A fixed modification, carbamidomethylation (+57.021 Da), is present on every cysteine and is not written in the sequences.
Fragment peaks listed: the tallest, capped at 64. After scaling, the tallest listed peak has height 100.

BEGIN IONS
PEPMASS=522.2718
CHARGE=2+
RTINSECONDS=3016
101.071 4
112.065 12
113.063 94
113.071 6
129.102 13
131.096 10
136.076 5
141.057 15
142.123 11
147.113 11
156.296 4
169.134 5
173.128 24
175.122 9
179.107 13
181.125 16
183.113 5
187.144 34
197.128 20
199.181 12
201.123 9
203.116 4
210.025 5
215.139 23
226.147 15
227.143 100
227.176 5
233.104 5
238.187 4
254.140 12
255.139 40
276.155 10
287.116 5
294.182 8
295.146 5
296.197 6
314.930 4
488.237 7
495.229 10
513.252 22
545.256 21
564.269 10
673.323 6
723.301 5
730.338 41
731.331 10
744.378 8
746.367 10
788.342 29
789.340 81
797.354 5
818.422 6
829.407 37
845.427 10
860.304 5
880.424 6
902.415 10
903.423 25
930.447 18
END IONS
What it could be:
- ITVGQGPDEK (confidence 0.99)
Theoretical neutral mass: 1042.5295 Da | Precursor error: -0.4 ppm | Bonds covered: 8 of 9 | Protein: Formate--tetrahydrofolate ligase (LOC112292359, A9TG75) | Species: Physcomitrium patens | Measured neutral mass: 1042.529 Da | Stretches of unproven order: P7-D8
Peaks accounted for:
| m/z | ion |
|---|---|
| 730.338 | y7 |
| 829.407 | y8 |
| 187.144 | a2 |
| 215.139 | b2 |
| 545.256 | y5 |
| 197.128 | b2-H2O |
| 930.447 | y9 |
| 129.102 | y1-H2O |
| 147.113 | y1 |
| 276.155 | y2 |
| 488.237 | y4 |
| 296.197 | b3-H2O |
| 673.323 | y6 |
| 101.071 | Imm-Q |

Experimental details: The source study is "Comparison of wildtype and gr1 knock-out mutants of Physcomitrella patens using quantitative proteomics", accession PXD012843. organism=Physcomitrium patens. The sample: material: protonema; treatment: low light; mixed genotypes: wild type background (plastid roGFP2 sensor line) and gr1 knockout. The proteins had been digested by trypsin. The instrument in this experiment was Q Exactive; ions were fragmented by HCD.